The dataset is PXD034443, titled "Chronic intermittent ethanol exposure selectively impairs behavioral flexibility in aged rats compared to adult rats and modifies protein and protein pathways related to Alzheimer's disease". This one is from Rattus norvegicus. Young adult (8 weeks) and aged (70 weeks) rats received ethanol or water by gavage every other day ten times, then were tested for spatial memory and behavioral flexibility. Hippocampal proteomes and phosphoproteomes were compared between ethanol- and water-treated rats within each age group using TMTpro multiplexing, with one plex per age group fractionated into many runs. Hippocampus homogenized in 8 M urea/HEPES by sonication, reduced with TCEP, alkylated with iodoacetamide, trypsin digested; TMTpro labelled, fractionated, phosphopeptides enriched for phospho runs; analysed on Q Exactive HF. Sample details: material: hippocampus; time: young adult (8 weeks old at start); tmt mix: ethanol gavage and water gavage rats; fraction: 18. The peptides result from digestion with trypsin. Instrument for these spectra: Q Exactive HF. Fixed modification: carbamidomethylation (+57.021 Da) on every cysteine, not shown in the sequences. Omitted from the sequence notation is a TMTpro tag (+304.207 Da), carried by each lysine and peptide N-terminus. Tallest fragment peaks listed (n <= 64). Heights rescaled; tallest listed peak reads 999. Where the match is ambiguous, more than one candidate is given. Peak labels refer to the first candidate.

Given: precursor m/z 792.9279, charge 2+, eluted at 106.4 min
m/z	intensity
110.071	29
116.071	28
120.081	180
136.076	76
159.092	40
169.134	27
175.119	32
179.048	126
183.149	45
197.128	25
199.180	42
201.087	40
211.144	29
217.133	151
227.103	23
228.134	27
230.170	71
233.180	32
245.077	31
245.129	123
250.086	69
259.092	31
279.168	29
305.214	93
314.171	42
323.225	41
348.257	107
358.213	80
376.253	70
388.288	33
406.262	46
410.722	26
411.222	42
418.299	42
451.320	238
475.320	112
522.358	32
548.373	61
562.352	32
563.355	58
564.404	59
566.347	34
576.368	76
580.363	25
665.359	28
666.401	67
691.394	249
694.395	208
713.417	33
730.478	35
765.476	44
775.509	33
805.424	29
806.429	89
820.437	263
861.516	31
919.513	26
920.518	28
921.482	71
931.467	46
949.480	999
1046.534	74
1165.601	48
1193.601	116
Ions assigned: 279.168 is y2 | 376.253 is b1 | 475.320 is b2 | 576.368 is b3 | 691.394 is b4 | 820.437 is b5 | 949.480 is b6 | 1046.534 is b7 | 1193.601 is b8 | 931.467 is b6-H2O | 348.257 is a1 | 548.373 is a3 | 921.482 is a6 | 1165.601 is a8 | 217.133 is int(PF-CO) | 227.103 is int(EP) | 245.077 is int(DE) | 245.129 is int(PF) | 259.092 is int(EE) | 358.213 is int(PFL) | 120.081 is Imm-F | 305.214 is whole tag
Peptide call: AVTDEEPFLIF
Posterior probability: 0.99
Mods: only the fixed ones | Chemical formula: C69[13C]7H114N12[15N]2O22 | Calculated mass: 1583.8408 Da | Share of listed intensity explained: 59%